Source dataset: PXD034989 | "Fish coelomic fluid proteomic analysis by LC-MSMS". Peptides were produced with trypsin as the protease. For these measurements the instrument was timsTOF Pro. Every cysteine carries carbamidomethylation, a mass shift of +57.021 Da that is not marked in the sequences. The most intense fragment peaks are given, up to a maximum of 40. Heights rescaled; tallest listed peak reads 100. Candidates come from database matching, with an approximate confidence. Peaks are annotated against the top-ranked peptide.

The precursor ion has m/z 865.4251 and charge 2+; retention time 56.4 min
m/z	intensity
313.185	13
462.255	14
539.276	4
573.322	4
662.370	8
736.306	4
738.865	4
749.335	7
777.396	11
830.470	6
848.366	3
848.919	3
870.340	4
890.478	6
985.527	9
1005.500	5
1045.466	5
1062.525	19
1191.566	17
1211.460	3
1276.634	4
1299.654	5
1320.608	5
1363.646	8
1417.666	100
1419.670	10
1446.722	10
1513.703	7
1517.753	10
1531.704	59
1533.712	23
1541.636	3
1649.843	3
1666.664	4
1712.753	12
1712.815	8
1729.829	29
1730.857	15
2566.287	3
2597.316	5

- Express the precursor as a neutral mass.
  1728.836 Da, which is the difference m/z − 1.00728 multiplied by 2.

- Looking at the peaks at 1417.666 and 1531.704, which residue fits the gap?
  For a gap of 114.038, the match is asparagine (N), with residue mass 114.043.

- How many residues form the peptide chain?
  The peptide has 16 residues.

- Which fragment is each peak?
  y4 = 462.255, y6 = 662.370, y7 = 777.396, y8 = 890.478, y9 = 1005.500, y10 = 1062.525, y11 = 1191.566, y12 = 1320.608, y13 = 1417.666, y14 = 1531.704, b3 = 313.185, b5 = 539.276, y14-H2O = 1513.703, precursor = 1729.829

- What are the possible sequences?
  VVNPEEGDIDSISIDK - 99%

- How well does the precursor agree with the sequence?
  The m/z calculates to 865.4282, so the error is -3.5 ppm.